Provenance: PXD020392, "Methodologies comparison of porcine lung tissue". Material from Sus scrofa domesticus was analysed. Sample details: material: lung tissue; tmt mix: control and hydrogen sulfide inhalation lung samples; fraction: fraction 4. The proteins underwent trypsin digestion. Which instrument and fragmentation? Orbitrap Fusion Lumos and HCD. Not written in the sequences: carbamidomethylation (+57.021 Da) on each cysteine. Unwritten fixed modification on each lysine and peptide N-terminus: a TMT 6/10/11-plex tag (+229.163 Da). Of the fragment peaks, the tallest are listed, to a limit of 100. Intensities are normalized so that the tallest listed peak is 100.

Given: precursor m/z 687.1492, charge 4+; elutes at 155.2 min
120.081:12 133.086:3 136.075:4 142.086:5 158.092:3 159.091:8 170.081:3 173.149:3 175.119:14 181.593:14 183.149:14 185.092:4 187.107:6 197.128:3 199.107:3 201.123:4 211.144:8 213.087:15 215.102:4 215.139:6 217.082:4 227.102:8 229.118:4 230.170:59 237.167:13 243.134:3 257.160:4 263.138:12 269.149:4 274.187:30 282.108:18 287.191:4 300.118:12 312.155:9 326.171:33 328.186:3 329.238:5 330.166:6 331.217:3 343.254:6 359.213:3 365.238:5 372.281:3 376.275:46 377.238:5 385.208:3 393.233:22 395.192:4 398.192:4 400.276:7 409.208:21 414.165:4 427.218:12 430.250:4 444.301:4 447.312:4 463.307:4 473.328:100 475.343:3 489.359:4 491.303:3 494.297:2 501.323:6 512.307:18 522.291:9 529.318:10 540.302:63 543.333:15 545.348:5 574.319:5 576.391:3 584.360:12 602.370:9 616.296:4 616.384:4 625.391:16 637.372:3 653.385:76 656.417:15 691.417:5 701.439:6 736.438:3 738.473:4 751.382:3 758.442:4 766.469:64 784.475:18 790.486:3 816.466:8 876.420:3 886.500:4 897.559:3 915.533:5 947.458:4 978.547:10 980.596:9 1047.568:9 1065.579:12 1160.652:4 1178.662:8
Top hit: YFILPDSLPLDTLLVDVEPK, 0.99
Modified residues: only the fixed ones
Share of listed intensity explained: 70%
Bonds covered: 13 of 19
Taxon: Sus scrofa
Labelled peaks:
y1	376.275
y2	473.328
y2^2	237.167
y3	602.370
y4	701.439
y5	816.466
y6	915.533
b1	393.233
b2	540.302
b3	653.385
b4	766.469
b6	978.547
b7	1065.579
b8	1178.662
y3-H2O	584.360
b2-H2O	522.291
b7-H2O	1047.568
b8-H2O	1160.652
a1	365.238
a2	512.307
a3	625.391
a4	738.473
internal-LP-CO	183.149
internal-PD-CO	185.092
internal-VD-CO	187.107
internal-TL-H2O	197.128
internal-EP-CO	199.107
internal-SL	201.123
internal-LP	211.144
internal-PD	213.087
internal-VD	215.102
internal-TL	215.139
internal-DT	217.082
internal-EP	227.102
internal-LD	229.118
internal-PDS-H2O	282.108
internal-PDS	300.118
internal-LDT-H2O	312.155
internal-LPD	326.171
internal-LVD	328.186
internal-LDT	330.166
internal-PLDT	427.218
immonium F	120.081
immonium Y	136.075
intact tag	230.170
Probably co-isolated: MVGGIAQIIAAQEEMLR (3+, m/z 687.05): y1 175.119, b4 574.319, b6 758.442, y7 876.420, b7 886.500, y8 947.458